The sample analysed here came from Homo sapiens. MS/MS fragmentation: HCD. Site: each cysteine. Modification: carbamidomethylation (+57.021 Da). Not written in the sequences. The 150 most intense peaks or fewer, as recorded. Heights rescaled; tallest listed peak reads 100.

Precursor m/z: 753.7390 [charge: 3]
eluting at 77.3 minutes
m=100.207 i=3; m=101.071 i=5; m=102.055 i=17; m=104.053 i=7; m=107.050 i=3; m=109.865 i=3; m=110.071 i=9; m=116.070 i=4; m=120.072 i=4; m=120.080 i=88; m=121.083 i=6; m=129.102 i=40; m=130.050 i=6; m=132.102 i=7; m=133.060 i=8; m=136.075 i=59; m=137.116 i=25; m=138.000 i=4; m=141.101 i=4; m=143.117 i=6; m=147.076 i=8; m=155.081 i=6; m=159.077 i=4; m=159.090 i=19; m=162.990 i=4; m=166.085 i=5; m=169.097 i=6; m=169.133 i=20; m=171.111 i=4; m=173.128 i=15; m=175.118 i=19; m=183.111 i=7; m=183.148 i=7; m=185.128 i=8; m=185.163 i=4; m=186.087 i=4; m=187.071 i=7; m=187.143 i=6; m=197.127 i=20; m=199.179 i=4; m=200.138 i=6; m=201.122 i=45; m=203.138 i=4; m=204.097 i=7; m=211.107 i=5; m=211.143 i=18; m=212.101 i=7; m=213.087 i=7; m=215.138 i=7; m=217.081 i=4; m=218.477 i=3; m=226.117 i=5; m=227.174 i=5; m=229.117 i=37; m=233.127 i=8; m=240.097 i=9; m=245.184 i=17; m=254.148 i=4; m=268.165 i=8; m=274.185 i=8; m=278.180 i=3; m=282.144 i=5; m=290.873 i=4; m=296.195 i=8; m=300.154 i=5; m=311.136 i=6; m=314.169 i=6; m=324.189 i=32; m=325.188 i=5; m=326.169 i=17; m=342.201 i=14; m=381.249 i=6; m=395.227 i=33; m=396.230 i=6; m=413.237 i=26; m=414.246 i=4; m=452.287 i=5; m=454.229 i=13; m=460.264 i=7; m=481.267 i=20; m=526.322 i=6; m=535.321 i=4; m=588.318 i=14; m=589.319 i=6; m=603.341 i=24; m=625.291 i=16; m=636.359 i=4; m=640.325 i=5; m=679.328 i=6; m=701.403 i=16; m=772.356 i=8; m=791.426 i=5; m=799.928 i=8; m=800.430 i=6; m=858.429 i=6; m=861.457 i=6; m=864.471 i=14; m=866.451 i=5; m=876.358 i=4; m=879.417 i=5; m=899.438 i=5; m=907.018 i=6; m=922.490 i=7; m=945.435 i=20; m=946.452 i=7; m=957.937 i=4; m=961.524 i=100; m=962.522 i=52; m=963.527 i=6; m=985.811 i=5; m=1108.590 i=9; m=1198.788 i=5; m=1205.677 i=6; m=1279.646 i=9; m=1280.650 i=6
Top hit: EVIALPVEQGNFPYLQWVR at M+1 (0.90)
Modifications: none; Calculated monoisotopic mass: 2257.1895 Da; Intensity explained: 61%; Source protein: Protein CutA (CUTA, O60888); Residues: 147-165; Precursor neutral mass: 2258.195 Da (M+1 peak)
Peak identities: 101.071 = Imm-Q, 102.055 = a1, 120.080 = Imm-F, 121.083 = Imm-F M+1, 136.075 = Imm-Y, 159.090 = Imm-W, 169.133 = internal-PV-CO, 175.118 = y1, 183.148 = internal-LP-CO, 185.128 = internal-IA, 186.087 = internal-QG, 197.127 = internal-PV, 201.122 = a2, 211.107 = b2-H2O, 211.143 = internal-LP, 229.117 = b2, 274.185 = y2, 324.189 = b3-H2O, 326.169 = internal-PVE, 342.201 = b3, 381.249 = internal-ALPV, 395.227 = b4-H2O, 396.230 = b4-H2O M+1, 413.237 = b4, 454.229 = internal-PVEQ, 460.264 = y3, 481.267 = y7^2+, 526.322 = b5, 588.318 = y4, 589.319 = y4 M+1, 625.291 = internal-PVEQGN, 640.325 = y10^2+, 701.403 = y5, 858.429 = y14-NH3^2+, 864.471 = y6, 961.524 = y7, 962.522 = y7 M+1, 963.527 = y7 M+2, 1108.590 = y8, 1279.646 = y10, 1280.650 = y10 M+1